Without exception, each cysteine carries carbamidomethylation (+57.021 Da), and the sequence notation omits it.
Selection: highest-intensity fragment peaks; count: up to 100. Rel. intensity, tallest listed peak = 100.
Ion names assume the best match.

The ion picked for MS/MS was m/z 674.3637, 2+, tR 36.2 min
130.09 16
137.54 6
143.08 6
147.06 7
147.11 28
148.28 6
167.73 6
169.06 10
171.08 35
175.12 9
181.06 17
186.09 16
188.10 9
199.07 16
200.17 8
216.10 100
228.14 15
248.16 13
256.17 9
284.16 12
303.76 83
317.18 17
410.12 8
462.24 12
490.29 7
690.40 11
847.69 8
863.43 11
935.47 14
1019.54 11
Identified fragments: 147.11: y1 +K, 248.16: y2 +T, 490.29: y4 +EI, 690.40: y6 +SL, 1019.54: y9 +NSQ, 216.10: b2 +SQ, 130.09: y1-NH3, 199.07: b2-NH3, 188.10: a2, 228.14: internal LN
Rank 1: SQLNSQSLEITK
How sure: firm
Alternatives: none found
PTMs: none
Molecular formula: C56H98N16O22
Theoretical neutral mass: 1346.7042 Da
Precursor mass error: +6.4 ppm
Share of listed intensity explained: 43%
Backbone bonds with an ion: 6 of 11
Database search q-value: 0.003
Observed mass: 1346.713 Da
Residues whose order the peaks leave open: S1-Q2, N4-Q6, S7-L8, E9-I10

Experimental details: Sample: Equus caballus. Experimental condition: material: dental pulp of cheek tooth; extract: guanidine hydrochloride extract. Proteins were subjected to digestion with trypsin. The data come from Q Exactive HF.